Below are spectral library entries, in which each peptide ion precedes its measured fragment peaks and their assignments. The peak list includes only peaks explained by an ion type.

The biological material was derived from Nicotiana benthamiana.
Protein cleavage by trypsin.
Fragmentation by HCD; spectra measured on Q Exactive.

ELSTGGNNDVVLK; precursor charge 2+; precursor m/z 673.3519
159.077	5	internal TG
161.092	10	internal ST-CO
171.076	15	internal ST-H2O
173.128	4	internal LS-CO
189.088	11	internal ST
201.123	6	internal LS
215.139	100	a2
225.123	20	b2-H2O
242.186	3	y2-H2O
243.133	28	b2
260.197	32	y2
312.155	17	b3-H2O
329.144	4	internal NDV
330.166	4	b3
359.265	23	y3
458.331	9	y4
499.770	4	y10-H2O(2+)
508.772	5	y10(2+)
543.282	6	y11-H2O(2+)
573.363	4	y5
687.408	11	y6
784.417	4	y7-NH3
801.452	10	y7
858.467	36	y8
898.461	6	y9-NH3
915.490	93	y9
999.517	4	y10-NH3
1016.537	41	y10
1085.553	5	y11-H2O
1103.568	72	y11
Assignment confidence: 0.99